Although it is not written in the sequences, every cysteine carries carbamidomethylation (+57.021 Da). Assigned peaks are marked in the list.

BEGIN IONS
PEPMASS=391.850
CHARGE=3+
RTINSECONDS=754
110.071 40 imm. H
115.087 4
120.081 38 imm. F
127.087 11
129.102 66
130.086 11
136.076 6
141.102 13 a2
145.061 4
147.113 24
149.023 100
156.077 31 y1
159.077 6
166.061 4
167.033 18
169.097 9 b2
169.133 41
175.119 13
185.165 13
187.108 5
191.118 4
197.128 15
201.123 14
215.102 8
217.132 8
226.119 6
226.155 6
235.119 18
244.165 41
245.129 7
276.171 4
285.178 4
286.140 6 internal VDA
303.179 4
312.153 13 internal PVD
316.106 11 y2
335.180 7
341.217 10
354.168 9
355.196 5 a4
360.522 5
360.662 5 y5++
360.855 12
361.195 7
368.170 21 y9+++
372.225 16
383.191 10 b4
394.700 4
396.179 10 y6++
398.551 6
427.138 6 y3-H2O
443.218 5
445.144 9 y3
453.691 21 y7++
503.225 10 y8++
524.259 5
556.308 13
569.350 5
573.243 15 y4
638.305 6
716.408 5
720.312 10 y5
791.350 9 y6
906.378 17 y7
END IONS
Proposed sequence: APVDAFKECH (0.99)
Modifications: only the fixed ones | Formula: C51H76N14O16S | Monoisotopic mass: 1172.5284 Da | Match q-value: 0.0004 | Observed mass: 1172.528 Da

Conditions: The digestion used trypsin. Run on Orbitrap Exploris 480.